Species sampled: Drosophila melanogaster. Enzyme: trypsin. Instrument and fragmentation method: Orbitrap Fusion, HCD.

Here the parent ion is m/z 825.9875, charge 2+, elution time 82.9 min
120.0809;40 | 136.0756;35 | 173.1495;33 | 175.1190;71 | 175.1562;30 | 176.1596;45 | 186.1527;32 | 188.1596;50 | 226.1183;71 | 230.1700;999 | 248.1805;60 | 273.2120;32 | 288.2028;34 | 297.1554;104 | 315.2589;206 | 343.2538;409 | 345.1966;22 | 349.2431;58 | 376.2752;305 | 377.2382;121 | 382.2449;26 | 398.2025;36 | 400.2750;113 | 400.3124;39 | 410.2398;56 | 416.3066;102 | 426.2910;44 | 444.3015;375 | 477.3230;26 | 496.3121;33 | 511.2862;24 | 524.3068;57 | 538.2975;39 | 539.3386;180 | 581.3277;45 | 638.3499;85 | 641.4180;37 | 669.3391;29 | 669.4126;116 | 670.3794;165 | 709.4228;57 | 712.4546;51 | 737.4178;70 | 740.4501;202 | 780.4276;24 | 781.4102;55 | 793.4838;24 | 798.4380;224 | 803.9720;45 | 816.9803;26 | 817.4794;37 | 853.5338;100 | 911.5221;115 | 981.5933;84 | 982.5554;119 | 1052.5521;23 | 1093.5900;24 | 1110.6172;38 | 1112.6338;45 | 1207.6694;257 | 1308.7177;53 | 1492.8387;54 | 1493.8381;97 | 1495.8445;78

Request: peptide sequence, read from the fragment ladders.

The 2+ precursor at m/z 825.9875 corresponds to a neutral mass of 1649.960 Da.

y series, read from the C-terminus, beginning at water plus a proton (19.018):
y1 376.2752: +357.2574 = K(+229.16)
y2 539.3386: +163.0634 = Y
y3 670.3794: +131.0408 = M
y4 798.4380: +128.0586 = Q
y5 911.5221: +113.0841 = L/I
y6 982.5554: +71.0333 = A
y7 1110.6172: +128.0618 = Q
y8 1207.6694: +97.0522 = P
y9 1308.7177: +101.0483 = T
Intact peptide (MH+) less the final y ion: 342.25 = L/I with the terminal +229.16

Reading the b ions from the N-terminus, with a proton (1.007) as the start:
b1 343.2538: +342.2465 = L/I with the terminal +229.16
b2 444.3015: +101.0477 = T
b4 669.4126: +225.1111 = a gap (could be P + Q, in either order)
b5 740.4501: +71.0375 = A
b6 853.5338: +113.0837 = L/I
b7 981.5933: +128.0595 = Q
b8 1112.6338: +131.0405 = M
Whole peptide (MH+, less water) minus the last b ion: 520.32 = a gap (could be K(+229.16) + Y, in either order)

Sequence matched: (tmt)-LTPQAIQMYK(tmt) (theoretical mass 1649.958 Da). The ladders do not distinguish L from I.

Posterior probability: 0.99
Fragment ions:
| m/z | ion |
|---|---|
| 376.2752 | y1+ |
| 539.3386 | y2+ |
| 670.3794 | y3+ |
| 798.4380 | y4+ |
| 911.5221 | y5+ |
| 982.5554 | y6+ |
| 1110.6172 | y7+ |
| 1207.6694 | y8+ |
| 1308.7177 | y9+ |
| 343.2538 | b1+ |
| 444.3015 | b2+ |
| 669.4126 | b4+ |
| 740.4501 | b5+ |
| 853.5338 | b6+ |
| 981.5933 | b7+ |
| 1112.6338 | b8+ |
| 780.4276 | y4-H2O+ |
| 781.4102 | y4-NH3+ |
| 1093.5900 | y7-NH3+ |
| 426.2910 | b2-H2O+ |
| 315.2589 | a1+ |
| 416.3066 | a2+ |
| 641.4180 | a4+ |
| 712.4546 | a5+ |
| 816.9803 | parent-H2O++ |
| 817.4794 | parent-NH3++ |
| 226.1183 | int. PQ |
| 297.1554 | int. PQA |
| 398.2025 | int. TPQA |
| 410.2398 | int. PQAI |
| 538.2975 | int. PQAIQ |
| 669.3391 | int. PQAIQM |
| 136.0756 | Y immonium |
| 230.1700 | intact tag |